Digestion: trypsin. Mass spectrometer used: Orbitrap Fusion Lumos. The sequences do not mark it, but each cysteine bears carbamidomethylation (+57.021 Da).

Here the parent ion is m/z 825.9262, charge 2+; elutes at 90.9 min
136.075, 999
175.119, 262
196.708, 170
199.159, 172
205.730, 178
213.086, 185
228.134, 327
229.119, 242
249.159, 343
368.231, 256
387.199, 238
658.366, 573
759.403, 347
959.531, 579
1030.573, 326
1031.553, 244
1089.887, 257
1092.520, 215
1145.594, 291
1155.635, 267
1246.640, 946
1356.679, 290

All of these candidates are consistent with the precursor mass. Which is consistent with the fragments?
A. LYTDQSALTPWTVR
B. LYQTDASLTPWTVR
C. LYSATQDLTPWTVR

B. b and y ions matched: 4 for A, 6 for B and 3 for C.

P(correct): 0.99
Identified fragments: 136.075 (imm(Y)); 1246.640 (y11); 959.531 (y8); 658.366 (y5); 249.159 (a2); 1030.573 (y9); 1145.594 (y10); 1356.679 (y12-18); 175.119 (y1); 387.199 (b3-18)